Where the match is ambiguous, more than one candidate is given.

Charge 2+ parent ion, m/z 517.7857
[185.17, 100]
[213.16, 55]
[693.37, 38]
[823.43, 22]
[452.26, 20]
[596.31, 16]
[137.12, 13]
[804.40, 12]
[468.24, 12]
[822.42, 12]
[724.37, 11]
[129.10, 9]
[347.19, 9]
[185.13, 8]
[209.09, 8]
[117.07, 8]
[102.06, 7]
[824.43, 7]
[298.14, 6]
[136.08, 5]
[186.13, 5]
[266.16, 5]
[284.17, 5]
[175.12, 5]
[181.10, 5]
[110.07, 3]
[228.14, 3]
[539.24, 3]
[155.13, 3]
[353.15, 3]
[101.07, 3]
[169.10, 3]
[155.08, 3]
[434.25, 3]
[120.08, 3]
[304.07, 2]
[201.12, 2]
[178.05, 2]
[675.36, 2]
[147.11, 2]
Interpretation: LVEPGSPAEK[Label:13C(6)15N(2)]
Conf.: near certain, 99%
Mods: a heavy SILAC label on K10; Monoisotopic mass: 1033.5535 Da; Error: +3.2 ppm; Explained intensity: 70%; Cleavages seen: 6 of 9; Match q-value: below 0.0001; Measured neutral mass: 1033.557 Da; Order not shown by the fragments: L1-V2, G5-S6, P7-A8
Marked peaks:
155.13: y1
284.17: y2
452.26: y4
596.31: y6
693.37: y7
347.19: y7²⁺
822.42: y8
213.16: b2
137.12: y1-H2O
266.16: y2-H2O
434.25: y4-H2O
675.36: y7-H2O
804.40: y8-H2O
185.17: a2
155.08: internal-PG
169.10: internal-PA
298.14: internal-PAE
102.06: imm. E

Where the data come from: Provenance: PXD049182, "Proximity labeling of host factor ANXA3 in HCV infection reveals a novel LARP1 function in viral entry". Experimental condition: organism: Homo sapiens; hepatitis C virus; strain: Huh7.5; material: cell lysate streptavidin pull-down; extract: biotinylated proteins, streptavidin enrichment, in-gel trypsin digest. Cleavage enzyme: trypsin. Run on Q Exactive, fragmented with HCD.